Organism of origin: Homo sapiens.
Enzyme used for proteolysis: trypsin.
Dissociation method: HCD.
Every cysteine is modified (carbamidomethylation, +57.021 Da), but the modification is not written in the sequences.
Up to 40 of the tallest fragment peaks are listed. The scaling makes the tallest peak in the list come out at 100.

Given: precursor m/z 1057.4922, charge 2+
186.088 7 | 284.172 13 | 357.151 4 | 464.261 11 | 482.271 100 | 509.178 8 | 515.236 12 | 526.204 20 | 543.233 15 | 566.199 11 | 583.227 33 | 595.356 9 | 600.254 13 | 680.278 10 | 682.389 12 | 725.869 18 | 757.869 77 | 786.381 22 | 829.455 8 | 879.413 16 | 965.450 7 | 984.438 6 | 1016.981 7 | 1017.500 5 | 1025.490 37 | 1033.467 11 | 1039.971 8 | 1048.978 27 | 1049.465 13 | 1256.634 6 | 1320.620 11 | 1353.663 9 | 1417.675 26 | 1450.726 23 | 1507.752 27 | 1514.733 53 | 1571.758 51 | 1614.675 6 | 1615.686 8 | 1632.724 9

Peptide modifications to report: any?
Yes, this peptide has oxidation on M12.

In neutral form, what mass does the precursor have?
Neutral mass = 2 × (m/z − 1.00728) = 2112.970 Da.

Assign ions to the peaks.
y2+ +HK: 284.172
y4+ +PT: 482.271
y5+ +I: 595.356
y6+ +S: 682.389
y7+ +F: 829.455
y12+: 1320.620
y13+ +P: 1417.675
y14+ +P: 1514.733
y14++: 757.869
y15+ +G: 1571.758
y15++: 786.381
y16++ +W: 879.413
b2+ +GQ: 186.088
b4+ +GN: 357.151
b5+ +W: 543.233
b6+ +G: 600.254
b16+: 1632.724
b19++ +PTH: 984.438
y4-H2O+: 464.261
y12-CH4SO+: 1256.634
y14-CH4SO+: 1450.726
y14-CH4SO++: 725.869
y15-CH4SO+: 1507.752
b5-NH3+: 526.204
b6-NH3+: 583.227
b7-NH3+: 680.278
b16-NH3+: 1615.686
a5+: 515.236
precursor-CH4SO++: 1025.490
precursor-NH3++: 1048.978

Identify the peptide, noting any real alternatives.
GQGNWGPPGGEM[Oxidation]TFSIPTHK
Confidence: firm, 99%